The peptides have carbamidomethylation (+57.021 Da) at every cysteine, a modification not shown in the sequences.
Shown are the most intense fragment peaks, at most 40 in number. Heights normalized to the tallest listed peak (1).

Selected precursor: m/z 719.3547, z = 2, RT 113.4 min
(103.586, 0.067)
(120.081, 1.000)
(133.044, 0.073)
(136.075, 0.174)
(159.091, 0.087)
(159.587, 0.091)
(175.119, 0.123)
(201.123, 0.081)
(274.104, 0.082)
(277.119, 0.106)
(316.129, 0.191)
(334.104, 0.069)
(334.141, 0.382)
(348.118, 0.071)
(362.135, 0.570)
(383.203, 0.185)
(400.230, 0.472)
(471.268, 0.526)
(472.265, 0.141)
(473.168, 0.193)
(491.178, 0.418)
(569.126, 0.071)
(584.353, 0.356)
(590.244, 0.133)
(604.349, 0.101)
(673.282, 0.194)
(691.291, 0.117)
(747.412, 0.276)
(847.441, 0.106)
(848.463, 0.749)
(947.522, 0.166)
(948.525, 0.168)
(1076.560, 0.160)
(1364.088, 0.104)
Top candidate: [Formyl]-EGFEVTYLAPQR
Certainty: fairly confident, 90%
Modified residues: formylation on the N-terminus | Formula: C65H96N16O21 | Theoretical neutral mass: 1436.6936 Da | Explained intensity: 84% | Backbone bonds with an ion: 8 of 11 | Order taken from the database: E1-F3, P10-Q11
Marked peaks: 175.12: y1 +R, 400.23: y3 +PQ, 471.27: y4 +A, 584.35: y5 +L, 747.41: y6 +Y, 848.46: y7 +T, 947.52: y8 +V, 1076.56: y9 +E, 362.14: b3 +[Formyl]-EGF, 491.18: b4 +E, 590.24: b5 +V, 691.29: b6 +T, 383.20: y3-NH3, 473.17: b4-H2O, 673.28: b6-H2O, 334.14: a3, 201.12: int. VT, 277.12: int. FE, 120.08: imm. F, 136.08: imm. Y, 948.53: y8 isotope

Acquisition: R-catcher pull-down; lysis in guanidine with TCEP and chloroacetamide; tryptic digestion; high-pH RPLC fractionation concatenated to 12 fractions; nano-LC C18 50 cm, Q Exactive, data-dependent MS/MS. The sample: organism: Homo sapiens; material: cell line lysate, R-catcher-enriched proteins; treatment: R-catcher pull-down (N-terminal arginylation binder); extract: whole-protein tryptic digest, high-pH RPLC fractionated; fraction: high-pH fraction 02. Cleaved with trypsin. Fragment spectra were generated by HCD and measured on Q Exactive.